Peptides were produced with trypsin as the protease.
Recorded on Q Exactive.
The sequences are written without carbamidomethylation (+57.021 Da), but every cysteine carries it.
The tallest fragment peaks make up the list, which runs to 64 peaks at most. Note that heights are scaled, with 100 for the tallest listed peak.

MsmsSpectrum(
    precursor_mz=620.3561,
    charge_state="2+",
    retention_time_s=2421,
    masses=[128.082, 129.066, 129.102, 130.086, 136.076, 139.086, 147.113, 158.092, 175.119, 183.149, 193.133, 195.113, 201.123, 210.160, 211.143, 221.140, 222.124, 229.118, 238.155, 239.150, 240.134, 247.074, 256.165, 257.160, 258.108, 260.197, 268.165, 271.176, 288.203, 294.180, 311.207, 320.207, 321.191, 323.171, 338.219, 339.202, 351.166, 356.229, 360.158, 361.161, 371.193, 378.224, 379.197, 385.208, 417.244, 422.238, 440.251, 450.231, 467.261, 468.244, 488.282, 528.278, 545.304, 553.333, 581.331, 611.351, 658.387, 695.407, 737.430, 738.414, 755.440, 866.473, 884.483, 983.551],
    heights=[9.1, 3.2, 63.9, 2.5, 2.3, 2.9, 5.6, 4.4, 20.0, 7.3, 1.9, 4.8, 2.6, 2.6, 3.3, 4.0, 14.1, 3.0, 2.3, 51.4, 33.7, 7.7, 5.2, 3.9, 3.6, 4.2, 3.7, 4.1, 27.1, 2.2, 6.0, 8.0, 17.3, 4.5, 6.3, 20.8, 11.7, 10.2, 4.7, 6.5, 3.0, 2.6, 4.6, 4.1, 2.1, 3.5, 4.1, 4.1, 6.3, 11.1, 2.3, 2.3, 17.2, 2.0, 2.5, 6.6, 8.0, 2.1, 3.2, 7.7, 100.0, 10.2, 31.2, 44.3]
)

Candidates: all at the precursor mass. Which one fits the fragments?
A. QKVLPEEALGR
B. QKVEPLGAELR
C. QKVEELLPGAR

Choose B, QKVEPLGAELR. In terms of matched b and y ions, the counts are 7 for A, 13 for B and 7 for C.

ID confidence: very strong, 99%
Peak annotations: 175.119 y1 +R | 288.203 y2 +L | 417.244 y3 +E | 488.282 y4 +A | 545.304 y5 +G | 658.387 y6 +L | 755.440 y7 +P | 378.224 y7++ | 884.483 y8 +E | 983.551 y9 +V | 257.160 b2 +QK | 356.229 b3 +V | 695.407 b6 +EPL | 158.092 y1-NH3 | 271.176 y2-NH3 | 528.278 y5-NH3 | 737.430 y7-H2O | 738.414 y7-NH3 | 866.473 y8-H2O | 239.150 b2-H2O | 240.134 b2-NH3 | 338.219 b3-H2O | 339.202 b3-NH3 | 467.261 b4-H2O | 468.244 b4-NH3 | 611.351 precursor-H2O++ | 129.066 int GA | 183.149 int PL-CO | 201.123 int VE-CO | 211.143 int PL | 229.118 int VE | 258.108 int GAE | 268.165 int PLG | 371.193 int LGAE | 581.331 int PLGAEL